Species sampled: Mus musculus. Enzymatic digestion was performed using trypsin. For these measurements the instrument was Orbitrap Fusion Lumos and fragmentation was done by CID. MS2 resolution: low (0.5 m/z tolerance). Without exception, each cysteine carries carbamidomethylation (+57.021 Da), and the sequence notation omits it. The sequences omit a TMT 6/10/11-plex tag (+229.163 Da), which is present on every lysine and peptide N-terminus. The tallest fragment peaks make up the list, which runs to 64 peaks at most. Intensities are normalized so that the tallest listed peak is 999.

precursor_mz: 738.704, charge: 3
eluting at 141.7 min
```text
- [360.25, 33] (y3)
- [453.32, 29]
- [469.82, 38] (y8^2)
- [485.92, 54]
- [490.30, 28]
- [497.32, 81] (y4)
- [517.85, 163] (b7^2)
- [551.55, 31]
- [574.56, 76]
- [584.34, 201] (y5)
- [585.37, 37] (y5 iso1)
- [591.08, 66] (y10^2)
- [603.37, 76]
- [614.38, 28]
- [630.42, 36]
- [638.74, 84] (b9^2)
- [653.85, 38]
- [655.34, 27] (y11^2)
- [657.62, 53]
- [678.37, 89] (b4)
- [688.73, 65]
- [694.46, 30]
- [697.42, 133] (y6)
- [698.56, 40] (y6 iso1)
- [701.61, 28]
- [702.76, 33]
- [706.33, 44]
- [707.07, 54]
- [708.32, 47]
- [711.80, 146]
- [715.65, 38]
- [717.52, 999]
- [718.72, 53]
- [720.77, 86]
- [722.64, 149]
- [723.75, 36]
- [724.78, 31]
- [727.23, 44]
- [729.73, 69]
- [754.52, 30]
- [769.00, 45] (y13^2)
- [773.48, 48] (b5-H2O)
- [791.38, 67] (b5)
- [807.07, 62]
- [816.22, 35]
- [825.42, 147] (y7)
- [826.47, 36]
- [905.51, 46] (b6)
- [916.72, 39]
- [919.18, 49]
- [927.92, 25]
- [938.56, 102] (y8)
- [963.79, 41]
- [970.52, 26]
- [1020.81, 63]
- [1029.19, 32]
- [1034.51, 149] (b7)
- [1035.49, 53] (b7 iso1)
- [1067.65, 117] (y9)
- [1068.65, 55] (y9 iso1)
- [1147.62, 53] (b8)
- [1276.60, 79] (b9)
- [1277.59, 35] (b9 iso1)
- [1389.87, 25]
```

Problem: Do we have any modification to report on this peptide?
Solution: Yep: oxidation on M1.

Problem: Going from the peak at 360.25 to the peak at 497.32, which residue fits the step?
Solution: Here the gap is 137.07, a match for histidine (H) with its residue mass of 137.06.

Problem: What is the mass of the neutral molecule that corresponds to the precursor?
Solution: Computed: 2213.090 Da. Method: (m/z − 1.00728) × 3.

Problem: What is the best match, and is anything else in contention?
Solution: M[Oxidation]EGDLNEIEIQLSHANR
ID confidence: high, 99%